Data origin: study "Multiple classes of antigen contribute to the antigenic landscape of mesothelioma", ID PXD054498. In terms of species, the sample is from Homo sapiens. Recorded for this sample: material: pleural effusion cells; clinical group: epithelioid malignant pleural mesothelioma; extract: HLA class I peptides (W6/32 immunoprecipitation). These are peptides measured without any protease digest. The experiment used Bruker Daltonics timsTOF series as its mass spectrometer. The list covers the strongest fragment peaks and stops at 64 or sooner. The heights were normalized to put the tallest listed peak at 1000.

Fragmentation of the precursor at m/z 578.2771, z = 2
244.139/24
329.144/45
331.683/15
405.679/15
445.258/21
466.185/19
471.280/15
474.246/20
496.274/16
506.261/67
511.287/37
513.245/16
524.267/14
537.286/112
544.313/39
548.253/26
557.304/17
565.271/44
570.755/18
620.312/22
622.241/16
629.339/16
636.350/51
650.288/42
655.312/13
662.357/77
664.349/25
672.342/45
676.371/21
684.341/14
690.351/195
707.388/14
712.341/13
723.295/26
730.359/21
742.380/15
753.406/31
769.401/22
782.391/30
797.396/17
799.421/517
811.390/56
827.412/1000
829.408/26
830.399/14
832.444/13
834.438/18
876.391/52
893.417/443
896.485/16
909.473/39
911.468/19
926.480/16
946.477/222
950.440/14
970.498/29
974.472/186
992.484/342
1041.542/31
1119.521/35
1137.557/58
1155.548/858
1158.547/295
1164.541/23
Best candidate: YVSRPSHFY - 0.99
Monoisotopic mass: 1154.5509 Da | Matched intensity: 73% | Bonds covered: 6 of 8 | Measured neutral mass: 1154.540 Da
Ion assignments:
827.412 → b7
1155.548 → p
799.421 → a7
893.417 → y7
992.484 → y8
946.477 → a8
690.351 → b6
974.472 → b8
662.357 → a6
506.261 → b4
876.391 → y7-NH3
329.144 → y2
672.342 → b6-H2O
650.288 → y5
244.139 → int(SR)